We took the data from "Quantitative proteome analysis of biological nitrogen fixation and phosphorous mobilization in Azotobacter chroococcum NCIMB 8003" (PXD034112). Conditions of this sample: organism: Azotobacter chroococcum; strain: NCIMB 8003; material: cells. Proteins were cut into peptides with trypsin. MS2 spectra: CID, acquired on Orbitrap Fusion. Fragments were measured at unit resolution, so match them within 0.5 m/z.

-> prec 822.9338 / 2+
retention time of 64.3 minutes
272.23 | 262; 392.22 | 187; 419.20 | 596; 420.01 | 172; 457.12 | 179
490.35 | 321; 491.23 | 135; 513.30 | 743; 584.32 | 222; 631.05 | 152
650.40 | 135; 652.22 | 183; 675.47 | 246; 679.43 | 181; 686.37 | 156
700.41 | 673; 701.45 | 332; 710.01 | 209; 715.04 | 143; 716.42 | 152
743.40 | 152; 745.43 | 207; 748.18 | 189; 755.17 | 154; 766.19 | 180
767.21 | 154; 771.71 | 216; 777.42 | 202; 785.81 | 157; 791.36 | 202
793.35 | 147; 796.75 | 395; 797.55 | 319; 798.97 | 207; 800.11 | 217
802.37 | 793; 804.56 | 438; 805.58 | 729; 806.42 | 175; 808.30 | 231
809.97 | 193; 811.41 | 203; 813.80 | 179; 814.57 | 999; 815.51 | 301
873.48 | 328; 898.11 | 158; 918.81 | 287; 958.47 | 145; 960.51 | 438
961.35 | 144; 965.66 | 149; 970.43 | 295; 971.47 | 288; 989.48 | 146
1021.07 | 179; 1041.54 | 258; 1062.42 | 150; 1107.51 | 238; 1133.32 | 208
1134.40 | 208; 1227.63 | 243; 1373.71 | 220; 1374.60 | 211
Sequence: VLEDM[Oxidation]AGVNPLAFPR
Match confidence: 0.99
Mods: oxidation on M5
Calculated monoisotopic mass: 1643.8341 Da
Share of listed intensity explained: 32%
Bonds covered: 8 of 14
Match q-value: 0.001
Observed mass: 1643.853 Da
What each peak is: y2+ 272.23; y3+ 419.20; y4+ 490.35; y6+ 700.41; y7+ 814.57; y9+ 970.43; y10+ 1041.54; b4+ 457.12; b6+ 675.47; b13+ 1373.71; parent-H2O++ 813.80; y3+ iso1 420.01; y4+ iso1 491.23; y6+ iso1 701.45; y7+ iso1 815.51; b13+ iso1 1374.60